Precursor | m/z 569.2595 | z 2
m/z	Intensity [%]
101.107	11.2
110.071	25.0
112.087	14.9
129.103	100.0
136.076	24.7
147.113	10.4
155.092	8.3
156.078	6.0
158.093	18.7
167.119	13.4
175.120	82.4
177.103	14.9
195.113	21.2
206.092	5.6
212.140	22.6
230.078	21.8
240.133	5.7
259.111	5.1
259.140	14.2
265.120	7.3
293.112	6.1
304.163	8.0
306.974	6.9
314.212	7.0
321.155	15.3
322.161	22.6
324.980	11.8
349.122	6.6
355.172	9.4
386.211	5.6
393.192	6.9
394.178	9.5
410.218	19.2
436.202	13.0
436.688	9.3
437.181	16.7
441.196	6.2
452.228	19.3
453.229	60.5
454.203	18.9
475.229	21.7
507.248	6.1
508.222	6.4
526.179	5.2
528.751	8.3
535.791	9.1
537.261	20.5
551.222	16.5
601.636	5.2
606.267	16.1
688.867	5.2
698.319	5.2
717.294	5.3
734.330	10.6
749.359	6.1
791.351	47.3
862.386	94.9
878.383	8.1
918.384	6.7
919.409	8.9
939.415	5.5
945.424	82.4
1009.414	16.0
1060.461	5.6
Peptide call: KM(ox)AGQMGNER [very strong]
Modifications: oxidation on M2; Molecular formula: C43H76N16O16S2; Calculated mass: 1136.5067 Da; Backbone bonds with an ion: 8 of 9; Residues the ladder does not order: G7-N8
Peaks accounted for: 101.11 = a(1), 112.09 = imm. R-NH3, 158.09 = y(1)-NH3, 175.12 = y(1), 212.14 = b(2)-CH4SO, 259.11 = b(2)-NH3, 304.16 = y(2), 475.23 = y(4), 537.26 = precursor-CH4SO^2, 606.27 = y(5), 717.29 = y(6)-NH3, 734.33 = y(6), 791.35 = y(7), 862.39 = y(8), 945.42 = y(9)-CH4SO, 1009.41 = y(9)

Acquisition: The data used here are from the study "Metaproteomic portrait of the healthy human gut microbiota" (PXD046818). Enzyme: trypsin. Mass spectrometer orbitrap, fragmentation HCD.